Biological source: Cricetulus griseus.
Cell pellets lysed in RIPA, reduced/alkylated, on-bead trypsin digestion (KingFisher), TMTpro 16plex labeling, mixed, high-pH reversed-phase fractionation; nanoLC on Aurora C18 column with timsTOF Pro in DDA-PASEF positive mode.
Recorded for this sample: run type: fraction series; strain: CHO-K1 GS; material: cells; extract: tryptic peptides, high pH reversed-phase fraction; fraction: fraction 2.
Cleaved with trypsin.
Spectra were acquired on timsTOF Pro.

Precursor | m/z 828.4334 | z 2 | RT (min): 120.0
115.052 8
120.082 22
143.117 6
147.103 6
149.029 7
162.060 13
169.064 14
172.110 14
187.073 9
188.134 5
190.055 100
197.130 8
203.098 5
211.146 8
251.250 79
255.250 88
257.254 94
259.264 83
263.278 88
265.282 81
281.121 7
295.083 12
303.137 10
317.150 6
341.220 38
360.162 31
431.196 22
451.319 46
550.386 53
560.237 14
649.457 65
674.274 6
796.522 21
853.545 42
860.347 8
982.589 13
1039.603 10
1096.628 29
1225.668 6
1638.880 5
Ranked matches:
  [Acetyl]-M[Oxidation]LGAEGGEGFVVK[TMTpro] (confidence 0.99)
Molecular formula: C67[13C]7H119N15[15N]2O23S
Theoretical neutral mass: 1654.8561 Da
Protein's organism: Cricetulus griseus
Peak identities:
m/z 120.082: immonium F
m/z 162.060: a1
m/z 187.073: int EG
m/z 190.055: b1
m/z 303.137: b2
m/z 360.162: b3
m/z 431.196: b4
m/z 451.319: y1
m/z 550.386: y2
m/z 560.237: b5
m/z 649.457: y3
m/z 674.274: b7
m/z 796.522: y4
m/z 853.545: y5
m/z 860.347: b9
m/z 982.589: y6
m/z 1039.603: y7
m/z 1096.628: y8
m/z 1225.668: y9